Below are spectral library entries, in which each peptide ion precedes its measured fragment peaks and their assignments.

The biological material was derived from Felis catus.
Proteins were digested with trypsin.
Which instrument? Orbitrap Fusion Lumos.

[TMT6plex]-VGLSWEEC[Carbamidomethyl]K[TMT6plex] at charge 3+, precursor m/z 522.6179
102.055 / 21% <imm(E)>
110.071 / 16%
120.081 / 28%
133.043 / 8% <imm(C(cam))>
136.075 / 9%
159.091 / 52% <imm(W)>
175.119 / 11%
178.239 / 9%
187.086 / 8%
216.098 / 14%
230.170 / 36% <tag ion>
268.657 / 11% <y2++>
376.276 / 100% <y1>
386.260 / 19% <b2>
471.350 / 13% <a3>
473.290 / 9%
473.327 / 14%
491.303 / 35%
499.344 / 38% <b3>
504.335 / 9%
513.335 / 11%
536.307 / 71% <y2>
558.380 / 12% <a4>
561.322 / 17%
568.366 / 20% <b4-H2O>
586.376 / 80% <b4>
590.371 / 13%
644.825 / 12%
647.335 / 11% <y3-H2O>
660.392 / 43%
665.349 / 69% <y3>
715.409 / 17%
744.456 / 22% <a5>
754.444 / 12% <b5-H2O>
772.450 / 36% <b5>
776.383 / 19% <y4-H2O>
794.392 / 22% <y4>
828.490 / 10%
887.523 / 17%
901.495 / 21% <b6>
Probability correct: 0.99

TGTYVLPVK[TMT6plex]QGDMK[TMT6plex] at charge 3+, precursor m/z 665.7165
136.075 / 6% <imm(Y)>
148.230 / 5%
148.248 / 6%
148.257 / 5%
230.170 / 26% <tag ion>
242.113 / 6% <b3-H2O>
301.207 / 8%
376.276 / 12% <y1>
377.181 / 5%
429.266 / 10%
489.359 / 5%
504.245 / 5% <b5-H2O>
507.316 / 11% <y2>
542.350 / 10%
582.844 / 14% <y6++>
603.349 / 5%
632.378 / 5% <y7++>
641.418 / 9%
657.416 / 12%
679.363 / 9% <y4>
680.905 / 100% <y8++>
690.435 / 14%
728.449 / 6%
737.447 / 35% <y9++>
786.981 / 14% <y10++>
789.503 / 10%
807.422 / 6% <y5>
842.491 / 7%
854.491 / 6% <int(PVK[TMT6plex]QGD)>
868.512 / 5% <y11++>
902.588 / 7%
919.994 / 16%
955.578 / 5%
1030.645 / 8%
1101.679 / 8%
1173.723 / 19%
1174.720 / 23%
1176.726 / 21%
1202.674 / 8%
1205.686 / 5%
Probability correct: 0.99

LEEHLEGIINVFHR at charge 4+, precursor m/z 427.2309
110.071 / 61% <imm(H)>
120.081 / 39% <imm(F)>
175.119 / 88% <y1>
186.124 / 18%
201.066 / 27%
215.139 / 17% <a2>
221.124 / 12%
230.170 / 31%
251.151 / 17% <int(HL)>
254.826 / 12%
265.888 / 13%
267.108 / 15% <int(EH)>
300.156 / 15% <int(LEG)>
312.178 / 43% <y2>
319.754 / 12%
376.276 / 16%
378.142 / 14% <int(EEH-H2O)>
380.194 / 12% <int(EHL)>
396.153 / 34% <int(EEH)>
459.247 / 100% <y3>
491.225 / 27% <b4-H2O>
509.237 / 21% <b4>
522.303 / 12%
538.348 / 13%
558.316 / 34% <y4>
566.257 / 14%
612.126 / 12%
620.266 / 16%
655.332 / 30% <y5-NH3>
660.362 / 16%
672.358 / 75% <y5>
677.291 / 20%
683.326 / 21%
695.299 / 46%
780.387 / 21% <a7>
785.439 / 39% <y6>
808.383 / 68% <b7>
921.464 / 25% <b8>
1301.447 / 16%
1509.990 / 12%
Probability correct: 0.99

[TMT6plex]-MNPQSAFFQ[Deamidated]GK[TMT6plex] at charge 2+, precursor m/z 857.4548
110.071 / 14%
136.075 / 10%
175.155 / 7%
225.065 / 7%
230.169 / 100% <tag ion>
232.139 / 13%
248.179 / 21%
345.196 / 18%
361.209 / 25% <b1>
376.273 / 34% <y1>
398.017 / 7%
433.297 / 19% <y2>
447.257 / 8% <a2>
475.251 / 35% <b2>
492.263 / 25%
514.328 / 10%
519.111 / 7%
528.327 / 7%
562.336 / 11% <y3>
564.243 / 7%
642.400 / 8%
687.409 / 14%
707.379 / 9%
709.402 / 18% <y4>
757.334 / 18%
786.474 / 9%
820.391 / 9%
848.436 / 10%
909.187 / 8%
934.224 / 8%
1005.502 / 11% <b7>
1014.541 / 16% <y7>
1055.291 / 8%
1057.475 / 10%
1239.647 / 33% <y9>
1320.592 / 8%
1538.282 / 8%
1555.772 / 9%
1556.762 / 20%
1559.767 / 7%
Probability correct: 0.99